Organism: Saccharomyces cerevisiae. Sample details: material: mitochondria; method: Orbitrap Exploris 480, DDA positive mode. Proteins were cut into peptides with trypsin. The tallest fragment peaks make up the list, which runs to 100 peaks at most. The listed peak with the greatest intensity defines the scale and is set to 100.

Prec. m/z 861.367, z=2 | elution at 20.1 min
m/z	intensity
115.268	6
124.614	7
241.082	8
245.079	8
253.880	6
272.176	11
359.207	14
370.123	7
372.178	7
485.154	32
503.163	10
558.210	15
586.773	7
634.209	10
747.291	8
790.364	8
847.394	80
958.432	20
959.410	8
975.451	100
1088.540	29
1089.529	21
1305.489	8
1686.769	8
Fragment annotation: y2 at 272.176, y3 at 359.207, y8 at 790.364, y9 at 847.394, y10 at 975.451, y11 at 1088.540, b4 at 503.163, b5 at 634.209, b6 at 747.291, y10-NH3 at 958.432, b2-H2O at 241.082, b3-H2O at 370.123, b4-H2O at 485.154, internal-ED at 245.079
Call: EEEDMIQGGSSAESPR - strong
Elemental formula: C67H108N20O31S
Theoretical neutral mass: 1720.7210 Da
Intensity explained: 79%
Backbone bonds with an ion: 7 of 15
Protein match: Vacuolar arginine/histidine antiporter YPQ2 (YPQ2, Q06328)
Organism: Saccharomyces cerevisiae
Precursor neutral mass: 1720.719 Da
Order not shown by the fragments: E1-D4, G9-E13, P15-R16